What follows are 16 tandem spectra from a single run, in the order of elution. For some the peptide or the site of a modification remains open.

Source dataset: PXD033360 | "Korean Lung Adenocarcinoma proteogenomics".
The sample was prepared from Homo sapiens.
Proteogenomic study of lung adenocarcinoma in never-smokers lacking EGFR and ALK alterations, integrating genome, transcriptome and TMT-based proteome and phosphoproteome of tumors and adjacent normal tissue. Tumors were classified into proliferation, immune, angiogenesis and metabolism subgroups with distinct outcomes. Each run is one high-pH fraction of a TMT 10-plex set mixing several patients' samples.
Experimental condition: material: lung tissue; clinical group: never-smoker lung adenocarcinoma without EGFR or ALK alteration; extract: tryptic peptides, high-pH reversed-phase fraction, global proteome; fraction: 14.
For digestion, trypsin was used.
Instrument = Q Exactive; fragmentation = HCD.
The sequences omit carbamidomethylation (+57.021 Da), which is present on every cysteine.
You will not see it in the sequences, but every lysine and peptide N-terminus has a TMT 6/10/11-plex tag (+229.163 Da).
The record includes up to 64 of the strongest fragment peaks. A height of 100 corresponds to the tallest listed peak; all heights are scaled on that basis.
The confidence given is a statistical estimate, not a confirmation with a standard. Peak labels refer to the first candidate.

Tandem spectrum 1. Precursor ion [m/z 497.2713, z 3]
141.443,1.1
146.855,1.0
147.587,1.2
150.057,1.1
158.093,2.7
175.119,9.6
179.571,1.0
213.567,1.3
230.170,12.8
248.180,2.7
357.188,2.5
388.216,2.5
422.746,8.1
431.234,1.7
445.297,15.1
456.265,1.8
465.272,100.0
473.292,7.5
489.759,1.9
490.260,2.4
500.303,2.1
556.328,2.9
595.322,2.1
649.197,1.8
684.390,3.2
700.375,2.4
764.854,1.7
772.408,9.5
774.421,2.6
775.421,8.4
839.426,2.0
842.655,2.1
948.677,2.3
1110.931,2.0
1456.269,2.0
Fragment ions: nothing assigned
Assignment: no confident match

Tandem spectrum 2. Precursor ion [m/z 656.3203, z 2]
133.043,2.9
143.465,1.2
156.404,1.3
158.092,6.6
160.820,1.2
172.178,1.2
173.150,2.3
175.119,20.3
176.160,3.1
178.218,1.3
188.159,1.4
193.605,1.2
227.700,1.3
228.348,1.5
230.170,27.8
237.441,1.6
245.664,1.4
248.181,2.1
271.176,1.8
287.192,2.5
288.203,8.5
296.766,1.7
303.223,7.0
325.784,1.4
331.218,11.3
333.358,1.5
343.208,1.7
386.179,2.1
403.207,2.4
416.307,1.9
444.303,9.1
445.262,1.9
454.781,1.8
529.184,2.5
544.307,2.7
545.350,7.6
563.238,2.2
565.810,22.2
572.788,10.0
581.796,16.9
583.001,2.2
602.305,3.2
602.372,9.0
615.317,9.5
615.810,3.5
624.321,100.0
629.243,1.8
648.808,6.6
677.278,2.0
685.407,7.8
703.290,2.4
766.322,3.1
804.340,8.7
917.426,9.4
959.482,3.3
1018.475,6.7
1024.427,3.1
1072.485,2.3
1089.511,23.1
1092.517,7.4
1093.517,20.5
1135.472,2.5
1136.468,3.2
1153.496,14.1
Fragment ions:
y1	175.119
y3	403.207
y4	563.238
b1	331.218
b2	444.303
b3	545.350
b4	602.372
y1-NH3	158.092
y3-NH3	386.179
y6-CH4SO	703.290
y7-CH4SO	804.340
y8-CH4SO	917.426
b5-CH4SO	685.407
b7-CH4SO	959.482
a1	303.223
a2	416.307
prec-CH4SO++	624.321
imm. C(cam)	133.043
intact tag	230.170
Assignment: TITGM(+15.99)CNNR (strong)
Share of listed intensity explained: 53%

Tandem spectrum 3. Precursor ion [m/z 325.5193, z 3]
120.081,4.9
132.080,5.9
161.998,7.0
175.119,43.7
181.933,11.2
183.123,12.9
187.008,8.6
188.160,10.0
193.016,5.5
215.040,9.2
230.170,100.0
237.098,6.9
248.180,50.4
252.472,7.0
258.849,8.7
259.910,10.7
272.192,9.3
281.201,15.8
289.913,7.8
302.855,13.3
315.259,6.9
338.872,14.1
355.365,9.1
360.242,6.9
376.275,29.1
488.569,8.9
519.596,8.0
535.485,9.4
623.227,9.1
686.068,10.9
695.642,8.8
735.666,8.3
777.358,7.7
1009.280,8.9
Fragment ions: nothing assigned
Assignment: no confident match

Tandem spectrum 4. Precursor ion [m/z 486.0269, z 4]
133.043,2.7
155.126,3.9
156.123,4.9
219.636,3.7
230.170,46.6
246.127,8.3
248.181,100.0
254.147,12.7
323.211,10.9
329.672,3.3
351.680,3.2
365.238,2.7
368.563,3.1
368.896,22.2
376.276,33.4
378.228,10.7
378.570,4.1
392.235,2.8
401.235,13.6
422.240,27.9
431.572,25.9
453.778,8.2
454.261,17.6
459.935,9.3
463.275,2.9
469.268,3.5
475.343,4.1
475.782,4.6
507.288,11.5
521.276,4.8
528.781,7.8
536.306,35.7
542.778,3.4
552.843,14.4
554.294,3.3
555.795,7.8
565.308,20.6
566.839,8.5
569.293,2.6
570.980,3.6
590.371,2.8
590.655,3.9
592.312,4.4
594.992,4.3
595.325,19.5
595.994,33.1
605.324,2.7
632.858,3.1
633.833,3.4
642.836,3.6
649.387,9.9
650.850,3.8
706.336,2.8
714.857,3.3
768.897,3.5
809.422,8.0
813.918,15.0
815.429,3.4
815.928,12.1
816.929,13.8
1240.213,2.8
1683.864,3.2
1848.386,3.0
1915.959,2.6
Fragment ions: nothing assigned
Assignment: unknown

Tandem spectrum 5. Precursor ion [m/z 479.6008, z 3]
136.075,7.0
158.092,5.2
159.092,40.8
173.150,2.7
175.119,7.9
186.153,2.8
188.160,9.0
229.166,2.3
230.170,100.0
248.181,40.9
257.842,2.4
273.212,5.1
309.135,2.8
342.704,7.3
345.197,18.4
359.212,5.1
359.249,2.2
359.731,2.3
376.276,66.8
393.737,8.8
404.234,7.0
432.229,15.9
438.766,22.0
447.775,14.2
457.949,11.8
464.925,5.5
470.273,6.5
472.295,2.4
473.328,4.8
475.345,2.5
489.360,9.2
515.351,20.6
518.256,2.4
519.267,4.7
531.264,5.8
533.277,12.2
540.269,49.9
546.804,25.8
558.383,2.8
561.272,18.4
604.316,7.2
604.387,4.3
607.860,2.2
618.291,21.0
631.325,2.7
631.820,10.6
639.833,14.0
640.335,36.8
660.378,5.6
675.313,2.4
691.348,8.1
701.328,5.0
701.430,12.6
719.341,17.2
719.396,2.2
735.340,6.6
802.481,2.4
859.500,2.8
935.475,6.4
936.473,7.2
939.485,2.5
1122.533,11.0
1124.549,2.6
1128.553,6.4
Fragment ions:
y1	376.276
y3++	359.731
y5++	438.766
y7++	546.804
b1	345.197
b2	432.229
b3	561.272
b4	618.291
b5	719.341
b7++	531.264
y1-NH3	359.249
y2-NH3	515.351
y3-NH3	701.430
y4-NH3	802.481
y5-NH3	859.500
b5-H2O	701.328
a2	404.234
a3	533.277
a5	691.348
imm. W	159.092
intact tag	230.170
Assignment: DSEGTWRK (strong)
Share of listed intensity explained: 55%

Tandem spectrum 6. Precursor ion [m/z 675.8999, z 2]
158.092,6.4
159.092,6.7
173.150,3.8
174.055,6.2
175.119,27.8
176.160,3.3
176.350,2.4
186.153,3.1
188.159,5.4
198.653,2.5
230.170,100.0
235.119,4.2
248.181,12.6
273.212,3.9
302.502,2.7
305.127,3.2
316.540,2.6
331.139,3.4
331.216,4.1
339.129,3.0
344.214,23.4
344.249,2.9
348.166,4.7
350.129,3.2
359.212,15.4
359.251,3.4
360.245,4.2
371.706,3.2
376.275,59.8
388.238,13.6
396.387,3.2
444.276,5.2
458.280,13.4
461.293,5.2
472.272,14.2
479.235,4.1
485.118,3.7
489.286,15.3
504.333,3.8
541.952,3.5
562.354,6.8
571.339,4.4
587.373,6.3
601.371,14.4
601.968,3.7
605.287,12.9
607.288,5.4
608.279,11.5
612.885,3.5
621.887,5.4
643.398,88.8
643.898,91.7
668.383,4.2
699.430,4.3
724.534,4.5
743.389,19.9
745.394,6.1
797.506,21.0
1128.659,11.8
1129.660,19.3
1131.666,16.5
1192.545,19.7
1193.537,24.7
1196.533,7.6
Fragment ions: nothing assigned
Assignment: no reliable match

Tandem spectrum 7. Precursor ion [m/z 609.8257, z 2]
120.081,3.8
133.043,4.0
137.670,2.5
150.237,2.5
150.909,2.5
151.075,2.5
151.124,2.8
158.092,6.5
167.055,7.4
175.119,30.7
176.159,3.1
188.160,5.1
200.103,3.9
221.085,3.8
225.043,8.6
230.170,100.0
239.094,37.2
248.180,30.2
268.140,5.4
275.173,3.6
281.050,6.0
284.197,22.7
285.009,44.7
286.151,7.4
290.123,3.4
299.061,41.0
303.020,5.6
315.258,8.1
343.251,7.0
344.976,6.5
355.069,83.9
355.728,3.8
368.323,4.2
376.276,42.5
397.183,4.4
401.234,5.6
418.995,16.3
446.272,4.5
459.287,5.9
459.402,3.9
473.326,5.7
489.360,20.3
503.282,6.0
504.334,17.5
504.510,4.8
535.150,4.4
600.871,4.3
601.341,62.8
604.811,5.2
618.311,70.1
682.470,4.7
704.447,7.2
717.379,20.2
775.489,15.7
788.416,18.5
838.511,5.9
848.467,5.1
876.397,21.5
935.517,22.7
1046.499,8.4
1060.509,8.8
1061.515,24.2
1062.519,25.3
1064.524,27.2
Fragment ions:
y1	175.119
y5	601.341
y7	876.397
b1	343.251
b2	503.282
b3	618.311
b4	717.379
b5	788.416
y1-NH3	158.092
y2-NH3	286.151
a1	315.258
imm. C(cam)	133.043
intact tag	230.170
Assignment: LCDVAQQR (moderate)

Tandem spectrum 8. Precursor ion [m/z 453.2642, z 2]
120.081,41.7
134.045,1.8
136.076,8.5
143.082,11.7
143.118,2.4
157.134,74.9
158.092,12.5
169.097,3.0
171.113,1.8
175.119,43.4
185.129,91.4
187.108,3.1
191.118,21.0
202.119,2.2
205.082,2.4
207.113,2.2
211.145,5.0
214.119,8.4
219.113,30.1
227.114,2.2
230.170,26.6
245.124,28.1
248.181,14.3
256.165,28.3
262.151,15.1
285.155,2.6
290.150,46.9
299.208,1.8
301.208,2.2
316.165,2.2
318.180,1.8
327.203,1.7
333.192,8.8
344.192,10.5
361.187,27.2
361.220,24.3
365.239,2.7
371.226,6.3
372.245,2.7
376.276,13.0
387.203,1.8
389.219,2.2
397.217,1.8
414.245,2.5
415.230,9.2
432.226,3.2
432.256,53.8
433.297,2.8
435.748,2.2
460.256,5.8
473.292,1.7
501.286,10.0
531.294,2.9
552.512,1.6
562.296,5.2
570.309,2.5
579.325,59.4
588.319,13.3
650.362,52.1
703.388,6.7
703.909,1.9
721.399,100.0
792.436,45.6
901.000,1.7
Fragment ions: nothing assigned
Assignment: no confident match

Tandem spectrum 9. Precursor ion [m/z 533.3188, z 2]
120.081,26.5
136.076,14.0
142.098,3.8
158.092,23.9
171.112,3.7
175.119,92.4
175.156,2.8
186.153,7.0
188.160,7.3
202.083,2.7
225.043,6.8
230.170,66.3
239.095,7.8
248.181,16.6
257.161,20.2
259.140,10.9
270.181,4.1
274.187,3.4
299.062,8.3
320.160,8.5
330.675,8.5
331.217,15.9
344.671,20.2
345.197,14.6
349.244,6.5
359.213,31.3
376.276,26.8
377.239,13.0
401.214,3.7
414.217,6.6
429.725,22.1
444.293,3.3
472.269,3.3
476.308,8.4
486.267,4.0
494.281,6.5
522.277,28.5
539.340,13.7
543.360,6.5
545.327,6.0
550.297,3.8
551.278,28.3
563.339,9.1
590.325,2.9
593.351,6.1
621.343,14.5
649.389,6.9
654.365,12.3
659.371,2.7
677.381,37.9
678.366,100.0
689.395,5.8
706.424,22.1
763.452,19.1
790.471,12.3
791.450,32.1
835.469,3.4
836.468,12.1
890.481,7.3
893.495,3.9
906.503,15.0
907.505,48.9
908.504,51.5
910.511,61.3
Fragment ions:
y1	175.119
y5	590.325
y6	689.395
y6++	345.197
b1	377.239
b2	476.308
b3	563.339
b4	677.381
b5	790.471
y1-NH3	158.092
y2-NH3	259.140
y4-NH3	486.267
b3-H2O	545.327
b4-H2O	659.371
a1	349.244
a4	649.389
imm. F	120.081
intact tag	230.170
Assignment: FVSNITR (strong)
Share of listed intensity explained: 32%

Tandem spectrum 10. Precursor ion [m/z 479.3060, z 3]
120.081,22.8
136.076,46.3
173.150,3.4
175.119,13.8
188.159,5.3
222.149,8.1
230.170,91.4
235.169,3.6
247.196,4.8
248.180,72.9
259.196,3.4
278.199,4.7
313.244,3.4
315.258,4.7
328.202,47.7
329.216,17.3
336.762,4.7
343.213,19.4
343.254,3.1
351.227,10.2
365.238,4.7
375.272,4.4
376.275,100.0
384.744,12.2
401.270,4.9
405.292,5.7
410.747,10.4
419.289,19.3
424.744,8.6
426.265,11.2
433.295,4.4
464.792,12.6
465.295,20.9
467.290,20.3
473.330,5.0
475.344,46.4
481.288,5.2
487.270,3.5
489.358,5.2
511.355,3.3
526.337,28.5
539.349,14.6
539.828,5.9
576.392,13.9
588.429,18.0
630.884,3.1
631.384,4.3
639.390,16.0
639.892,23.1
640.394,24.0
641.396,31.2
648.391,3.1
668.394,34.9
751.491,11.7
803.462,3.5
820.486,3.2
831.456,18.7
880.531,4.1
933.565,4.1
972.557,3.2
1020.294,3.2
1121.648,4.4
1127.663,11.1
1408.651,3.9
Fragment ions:
y1	376.275
y2	475.344
y3	588.429
y4	751.491
y5	880.531
b2++	222.149
b4++	343.213
b5++	424.744
b6++	481.288
b2-NH3	426.265
b3-NH3	539.349
b4-NH3	668.394
b5-NH3	831.456
a1	259.196
imm. Y	136.076
intact tag	230.170
Assignment: GRIEYLVK (strong)
Share of listed intensity explained: 45%

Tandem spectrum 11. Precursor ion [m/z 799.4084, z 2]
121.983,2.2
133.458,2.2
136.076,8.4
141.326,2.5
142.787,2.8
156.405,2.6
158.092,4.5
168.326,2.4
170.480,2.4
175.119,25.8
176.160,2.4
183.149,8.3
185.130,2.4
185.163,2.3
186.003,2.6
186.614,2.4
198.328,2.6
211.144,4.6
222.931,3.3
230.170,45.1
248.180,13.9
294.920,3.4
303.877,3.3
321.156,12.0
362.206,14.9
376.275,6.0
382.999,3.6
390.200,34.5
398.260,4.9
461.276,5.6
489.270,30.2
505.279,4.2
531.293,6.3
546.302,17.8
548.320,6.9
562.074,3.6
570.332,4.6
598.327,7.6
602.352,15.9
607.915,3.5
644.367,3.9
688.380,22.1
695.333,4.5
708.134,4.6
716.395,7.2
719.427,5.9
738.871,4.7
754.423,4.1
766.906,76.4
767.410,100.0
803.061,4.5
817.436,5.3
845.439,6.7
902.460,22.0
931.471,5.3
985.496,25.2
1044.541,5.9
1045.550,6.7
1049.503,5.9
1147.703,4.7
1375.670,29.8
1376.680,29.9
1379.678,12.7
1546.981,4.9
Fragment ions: nothing assigned
Assignment: no confident match

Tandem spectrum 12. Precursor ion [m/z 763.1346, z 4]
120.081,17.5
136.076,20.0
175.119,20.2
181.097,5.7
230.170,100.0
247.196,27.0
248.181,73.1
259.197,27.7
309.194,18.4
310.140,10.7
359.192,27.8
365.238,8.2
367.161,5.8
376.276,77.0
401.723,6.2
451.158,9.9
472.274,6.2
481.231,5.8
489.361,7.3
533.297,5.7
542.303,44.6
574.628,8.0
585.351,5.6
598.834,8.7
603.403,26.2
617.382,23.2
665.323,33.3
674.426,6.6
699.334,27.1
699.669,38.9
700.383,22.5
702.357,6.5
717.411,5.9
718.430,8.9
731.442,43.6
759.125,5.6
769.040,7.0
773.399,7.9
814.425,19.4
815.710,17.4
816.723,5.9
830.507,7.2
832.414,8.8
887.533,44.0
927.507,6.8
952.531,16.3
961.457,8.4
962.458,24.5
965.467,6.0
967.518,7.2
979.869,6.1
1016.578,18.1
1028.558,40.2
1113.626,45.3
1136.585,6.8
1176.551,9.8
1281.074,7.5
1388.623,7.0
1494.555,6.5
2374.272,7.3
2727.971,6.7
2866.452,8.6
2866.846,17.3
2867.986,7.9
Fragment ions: nothing assigned
Assignment: no reliable match

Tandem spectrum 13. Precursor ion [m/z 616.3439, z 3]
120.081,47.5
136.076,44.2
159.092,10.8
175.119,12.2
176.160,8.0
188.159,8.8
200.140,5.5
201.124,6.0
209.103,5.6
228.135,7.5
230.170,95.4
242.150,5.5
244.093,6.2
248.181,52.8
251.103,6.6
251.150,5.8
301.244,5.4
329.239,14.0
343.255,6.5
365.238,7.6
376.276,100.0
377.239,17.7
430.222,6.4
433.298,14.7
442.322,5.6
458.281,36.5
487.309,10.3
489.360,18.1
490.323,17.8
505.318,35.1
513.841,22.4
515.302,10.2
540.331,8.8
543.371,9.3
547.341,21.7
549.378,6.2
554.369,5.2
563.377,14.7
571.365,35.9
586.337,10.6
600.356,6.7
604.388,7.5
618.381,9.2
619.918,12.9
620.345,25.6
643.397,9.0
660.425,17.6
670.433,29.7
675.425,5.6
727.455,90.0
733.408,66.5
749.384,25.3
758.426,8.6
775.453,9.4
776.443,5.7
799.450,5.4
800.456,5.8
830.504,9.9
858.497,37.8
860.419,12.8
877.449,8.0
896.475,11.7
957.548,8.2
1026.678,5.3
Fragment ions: nothing assigned
Assignment: not identified

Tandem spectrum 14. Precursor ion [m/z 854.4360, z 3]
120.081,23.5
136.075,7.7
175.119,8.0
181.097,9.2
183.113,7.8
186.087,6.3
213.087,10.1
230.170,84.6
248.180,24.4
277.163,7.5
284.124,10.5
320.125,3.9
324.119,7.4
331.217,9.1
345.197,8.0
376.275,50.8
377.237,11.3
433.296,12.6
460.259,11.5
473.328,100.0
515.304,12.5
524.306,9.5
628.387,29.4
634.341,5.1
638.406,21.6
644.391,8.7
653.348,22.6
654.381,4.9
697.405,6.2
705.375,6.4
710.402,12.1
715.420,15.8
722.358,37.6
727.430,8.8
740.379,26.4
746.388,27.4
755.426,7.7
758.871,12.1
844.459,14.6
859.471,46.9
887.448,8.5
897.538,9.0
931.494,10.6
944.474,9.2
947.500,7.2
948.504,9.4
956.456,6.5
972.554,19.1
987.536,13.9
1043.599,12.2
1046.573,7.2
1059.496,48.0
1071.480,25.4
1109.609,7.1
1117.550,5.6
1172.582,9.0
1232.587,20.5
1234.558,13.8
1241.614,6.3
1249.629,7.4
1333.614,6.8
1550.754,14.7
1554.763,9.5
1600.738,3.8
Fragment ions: nothing assigned
Assignment: unidentified

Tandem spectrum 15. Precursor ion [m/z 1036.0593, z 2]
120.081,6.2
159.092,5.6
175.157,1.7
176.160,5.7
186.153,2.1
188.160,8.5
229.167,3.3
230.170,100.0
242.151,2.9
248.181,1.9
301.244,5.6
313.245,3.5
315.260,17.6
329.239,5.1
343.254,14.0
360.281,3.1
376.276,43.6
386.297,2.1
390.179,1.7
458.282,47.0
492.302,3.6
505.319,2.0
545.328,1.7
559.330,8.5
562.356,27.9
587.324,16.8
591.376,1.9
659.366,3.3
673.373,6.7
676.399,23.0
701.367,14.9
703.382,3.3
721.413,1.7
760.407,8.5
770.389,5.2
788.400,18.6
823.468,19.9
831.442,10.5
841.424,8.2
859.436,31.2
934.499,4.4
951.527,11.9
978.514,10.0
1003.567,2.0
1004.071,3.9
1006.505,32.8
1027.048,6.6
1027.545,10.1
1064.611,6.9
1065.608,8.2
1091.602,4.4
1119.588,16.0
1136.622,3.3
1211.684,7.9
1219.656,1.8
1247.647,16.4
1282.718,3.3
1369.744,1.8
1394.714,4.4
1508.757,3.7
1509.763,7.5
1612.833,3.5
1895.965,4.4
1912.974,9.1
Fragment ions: nothing assigned
Assignment: none found

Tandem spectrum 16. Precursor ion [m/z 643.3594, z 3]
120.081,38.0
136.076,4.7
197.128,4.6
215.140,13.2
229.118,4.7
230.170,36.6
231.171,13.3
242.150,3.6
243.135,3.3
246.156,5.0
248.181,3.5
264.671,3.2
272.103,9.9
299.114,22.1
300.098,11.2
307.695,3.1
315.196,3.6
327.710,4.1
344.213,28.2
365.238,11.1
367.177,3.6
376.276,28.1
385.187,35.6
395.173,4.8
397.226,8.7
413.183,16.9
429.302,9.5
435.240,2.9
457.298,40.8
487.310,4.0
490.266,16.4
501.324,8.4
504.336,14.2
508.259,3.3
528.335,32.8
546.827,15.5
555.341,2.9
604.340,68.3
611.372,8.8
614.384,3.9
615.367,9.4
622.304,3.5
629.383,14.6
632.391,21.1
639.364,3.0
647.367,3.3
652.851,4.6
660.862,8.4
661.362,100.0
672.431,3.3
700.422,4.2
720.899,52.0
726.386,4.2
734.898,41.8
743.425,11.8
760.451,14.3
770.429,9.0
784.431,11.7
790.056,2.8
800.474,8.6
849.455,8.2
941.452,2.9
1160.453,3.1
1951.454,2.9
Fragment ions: nothing assigned
Assignment: unassigned